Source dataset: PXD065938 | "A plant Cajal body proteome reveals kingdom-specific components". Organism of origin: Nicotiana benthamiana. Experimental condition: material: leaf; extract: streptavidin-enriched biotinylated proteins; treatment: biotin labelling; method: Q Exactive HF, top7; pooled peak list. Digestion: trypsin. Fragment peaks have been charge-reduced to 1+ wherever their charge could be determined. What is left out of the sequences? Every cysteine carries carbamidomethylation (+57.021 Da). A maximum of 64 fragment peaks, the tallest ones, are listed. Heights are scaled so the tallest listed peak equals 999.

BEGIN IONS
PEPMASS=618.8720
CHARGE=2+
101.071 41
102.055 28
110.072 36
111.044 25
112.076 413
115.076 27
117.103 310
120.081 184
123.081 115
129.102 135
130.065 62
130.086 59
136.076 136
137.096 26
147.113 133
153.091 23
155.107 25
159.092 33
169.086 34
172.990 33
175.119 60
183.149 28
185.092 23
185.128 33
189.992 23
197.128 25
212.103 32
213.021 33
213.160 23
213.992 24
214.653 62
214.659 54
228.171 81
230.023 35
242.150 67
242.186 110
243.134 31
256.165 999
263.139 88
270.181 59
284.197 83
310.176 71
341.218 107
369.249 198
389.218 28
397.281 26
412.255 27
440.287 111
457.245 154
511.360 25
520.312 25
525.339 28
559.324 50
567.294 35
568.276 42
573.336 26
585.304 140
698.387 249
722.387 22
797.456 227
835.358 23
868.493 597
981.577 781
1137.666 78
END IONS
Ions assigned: {"147.11": "y1", "310.18": "y2", "457.25": "y3", "585.30": "y4", "698.39": "y5", "797.46": "y6", "868.49": "y7", "981.58": "y8", "1137.67": "y9", "256.17": "b2", "369.25": "b3", "440.29": "b4", "270.18": "b5++", "129.10": "y1-H2O", "130.09": "y1-NH3", "567.29": "y4-H2O", "568.28": "y4-NH3", "228.17": "a2", "185.13": "internal-LA", "213.16": "internal-VL", "242.15": "internal-LQ", "284.20": "internal-LAV", "341.22": "internal-K[Formyl]LA", "389.22": "internal-LQF", "397.28": "internal-LAVL", "412.26": "internal-AVLQ", "101.07": "Imm-Q", "120.08": "Imm-F", "136.08": "Imm-Y"}
Possible identities: {"VK[Formyl]LAVLQFYK": "good"}
Theoretical neutral mass: 1235.7278 Da
Error: +1.3 ppm
Bonds covered: 9 of 9
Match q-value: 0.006
Residues whose order the peaks leave open: none